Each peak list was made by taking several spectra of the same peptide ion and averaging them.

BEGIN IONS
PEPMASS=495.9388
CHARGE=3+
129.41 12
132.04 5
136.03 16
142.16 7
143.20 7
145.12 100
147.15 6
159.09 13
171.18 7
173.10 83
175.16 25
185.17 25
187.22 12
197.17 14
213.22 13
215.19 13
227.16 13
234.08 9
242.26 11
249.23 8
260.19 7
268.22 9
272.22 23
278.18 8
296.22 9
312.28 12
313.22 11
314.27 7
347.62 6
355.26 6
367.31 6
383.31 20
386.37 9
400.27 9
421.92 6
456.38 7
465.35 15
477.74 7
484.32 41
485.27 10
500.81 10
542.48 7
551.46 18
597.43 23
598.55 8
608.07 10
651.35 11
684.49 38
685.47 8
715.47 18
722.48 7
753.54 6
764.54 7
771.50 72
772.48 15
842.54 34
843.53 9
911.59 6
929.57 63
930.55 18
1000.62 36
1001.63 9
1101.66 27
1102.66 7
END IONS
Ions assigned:
175.16  y1 +R
312.28  y2 +H
383.31  y3 +A
484.32  y4 +T
597.43  y5 +L
684.49  y6 +S
771.50  y7 +S
386.37  y7^2+
842.54  y8 +A
421.92  y8^2+
929.57  y9 +S
465.35  y9^2+
1000.62  y10 +A
500.81  y10^2+
1101.66  y11 +T
551.46  y11^2+
608.07  y12^2+ +L
173.10  b2 +TA
272.22  b3 +V
715.47  b8
753.54  y7-H2O
911.59  y9-H2O
542.48  y11-H2O^2+
367.31  b4-H2O
145.12  a2
485.27  y4 M+1
598.55  y5 M+1
685.47  y6 M+1
772.48  y7 M+1
843.53  y8 M+1
930.55  y9 M+1
1001.63  y10 M+1
1102.66  y11 M+1
First choice: TAVLTASASSLTAHR 0.99
Modified residues: none
Elemental formula: C62H108N20O22
Theoretical neutral mass: 1484.7947 Da
Order not fixed by the main ion series: T1-A2

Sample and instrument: The material is from Zea mays. The spectra were recorded with HCD fragmentation. The fragment scans are low resolution (about ±0.5 m/z).